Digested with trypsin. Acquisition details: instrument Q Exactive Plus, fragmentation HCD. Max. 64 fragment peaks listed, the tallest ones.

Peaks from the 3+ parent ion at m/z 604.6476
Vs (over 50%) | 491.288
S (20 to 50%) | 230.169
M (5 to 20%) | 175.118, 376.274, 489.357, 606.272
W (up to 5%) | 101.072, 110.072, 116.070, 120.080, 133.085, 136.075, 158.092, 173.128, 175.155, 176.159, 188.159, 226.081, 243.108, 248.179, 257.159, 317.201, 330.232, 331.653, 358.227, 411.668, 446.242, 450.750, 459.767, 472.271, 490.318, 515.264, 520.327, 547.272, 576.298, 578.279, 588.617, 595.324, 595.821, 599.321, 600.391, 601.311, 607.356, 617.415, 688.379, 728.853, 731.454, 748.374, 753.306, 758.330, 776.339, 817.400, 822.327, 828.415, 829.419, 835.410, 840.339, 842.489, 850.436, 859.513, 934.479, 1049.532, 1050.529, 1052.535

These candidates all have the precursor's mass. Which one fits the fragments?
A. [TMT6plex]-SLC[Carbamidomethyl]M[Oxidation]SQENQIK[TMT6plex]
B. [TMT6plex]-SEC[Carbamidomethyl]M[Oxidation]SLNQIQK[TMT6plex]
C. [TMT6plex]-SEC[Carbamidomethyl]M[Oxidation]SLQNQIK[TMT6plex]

(C)
b and y ions with a match: 6 for A, 9 for B and 11 for C.

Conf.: 0.99
Assigned peaks:
101.072,Q immonium
230.169,cleaved tag
317.201,b1+
376.274,y1+
446.242,b2+
489.357,y2+
578.279,a3+
595.324,y8-NH3++
595.821,y8-NH3++ iso1
600.391,y3-NH3+
606.272,b3+
617.415,y3+
731.454,y4+
748.374,y10++
753.306,b4+
776.339,b5-CH4SO+
822.327,b5-H2O+
840.339,b5+
842.489,y5-NH3+
859.513,y5+